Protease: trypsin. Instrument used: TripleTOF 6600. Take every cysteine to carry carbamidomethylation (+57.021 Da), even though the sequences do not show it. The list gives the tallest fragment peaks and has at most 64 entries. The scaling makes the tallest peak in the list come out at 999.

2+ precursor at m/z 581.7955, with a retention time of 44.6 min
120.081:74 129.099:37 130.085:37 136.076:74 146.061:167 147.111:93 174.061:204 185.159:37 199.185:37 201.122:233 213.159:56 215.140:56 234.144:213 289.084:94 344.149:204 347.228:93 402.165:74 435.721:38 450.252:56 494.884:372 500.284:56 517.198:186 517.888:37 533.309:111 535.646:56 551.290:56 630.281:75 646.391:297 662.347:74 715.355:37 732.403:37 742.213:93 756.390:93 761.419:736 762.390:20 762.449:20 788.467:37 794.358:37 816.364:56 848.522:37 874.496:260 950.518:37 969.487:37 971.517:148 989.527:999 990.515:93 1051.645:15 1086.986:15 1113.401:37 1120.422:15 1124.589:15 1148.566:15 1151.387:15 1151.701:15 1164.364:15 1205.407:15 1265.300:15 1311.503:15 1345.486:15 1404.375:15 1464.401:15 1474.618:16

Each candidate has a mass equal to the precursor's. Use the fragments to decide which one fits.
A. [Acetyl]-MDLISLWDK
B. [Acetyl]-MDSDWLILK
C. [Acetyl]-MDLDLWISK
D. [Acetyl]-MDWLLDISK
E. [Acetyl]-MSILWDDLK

Answer: C ([Acetyl]-MDLDLWISK). Matched fragment ions of the b and y series: 8 for A, 5 for B, 14 for C, 8 for D and 3 for E.

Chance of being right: 99%
Marked peaks: 130.09 y1-17, 146.06 a1, 147.11 y1, 174.06 b1, 201.12 int IS, 234.14 y2, 289.08 b2, 347.23 y3, 402.17 b3, 500.28 int LWIS, 517.20 b4, 533.31 y4, 630.28 b5, 646.39 y5, 761.42 y6, 816.36 b6, 874.50 y7, 971.52 y8-18, 989.53 y8